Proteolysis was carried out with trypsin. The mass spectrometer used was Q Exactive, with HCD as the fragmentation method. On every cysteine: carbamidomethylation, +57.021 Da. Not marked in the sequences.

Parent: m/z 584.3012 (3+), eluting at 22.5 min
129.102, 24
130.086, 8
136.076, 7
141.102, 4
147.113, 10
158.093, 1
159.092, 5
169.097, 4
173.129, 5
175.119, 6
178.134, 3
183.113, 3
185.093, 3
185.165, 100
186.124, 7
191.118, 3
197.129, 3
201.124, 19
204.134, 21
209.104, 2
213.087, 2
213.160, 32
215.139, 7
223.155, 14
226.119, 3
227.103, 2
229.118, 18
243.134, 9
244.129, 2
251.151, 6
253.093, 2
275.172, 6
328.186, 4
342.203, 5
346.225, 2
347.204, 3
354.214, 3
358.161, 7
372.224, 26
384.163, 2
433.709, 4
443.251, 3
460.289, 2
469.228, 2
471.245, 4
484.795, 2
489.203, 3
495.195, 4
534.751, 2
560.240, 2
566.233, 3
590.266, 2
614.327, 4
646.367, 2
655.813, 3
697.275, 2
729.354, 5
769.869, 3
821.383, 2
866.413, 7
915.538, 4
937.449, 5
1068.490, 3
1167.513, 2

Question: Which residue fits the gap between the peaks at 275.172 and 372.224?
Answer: The match is proline (P): gap 97.052, residue mass 97.053.

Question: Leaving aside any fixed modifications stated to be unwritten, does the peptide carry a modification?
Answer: No modifications to list.

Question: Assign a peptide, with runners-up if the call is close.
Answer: LVLDIEMAHDNQPAGK (very high, 99%)

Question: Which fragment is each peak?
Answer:
  185.165 a2
  213.160 b2
  372.224 y4
  129.102 y1-H2O
  204.134 y2
  201.124 int(LD-CO)
  229.118 int(LD)
  147.113 y1
  243.134 int(IE)
  130.086 y1-NH3
  866.413 y8
  358.161 int(DIE)
  186.124 y2-H2O
  215.139 int(IE-CO)
  275.172 y3
  729.354 y7
  342.203 int(LDI)
  937.449 y9
  141.102 int(PA-CO)
  169.097 int(PA)
  495.195 int(HDNQ)
  433.709 y8^2
  614.327 y6
  328.186 int(VLD)
  471.245 int(LDIE)
  226.119 int(QP)
  769.869 y14^2
  655.813 y12^2
  489.203 int(DIEM)
  354.214 y4-H2O
  1068.490 y10
  253.093 int(HD)
  590.266 y11-H2O^2
  534.751 y10^2
  209.104 int(AH)
  469.228 y9^2

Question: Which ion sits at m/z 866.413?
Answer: That's y8 at m/z 866.413, in other words the last 8 residues (HDNQPAGK), charge 1+.

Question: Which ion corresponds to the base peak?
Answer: m/z 185.165, ion a2, the first 2 residues (LV), charge 1+, minus CO.

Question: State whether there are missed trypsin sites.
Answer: Missed cleavages: none.

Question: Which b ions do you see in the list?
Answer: b2.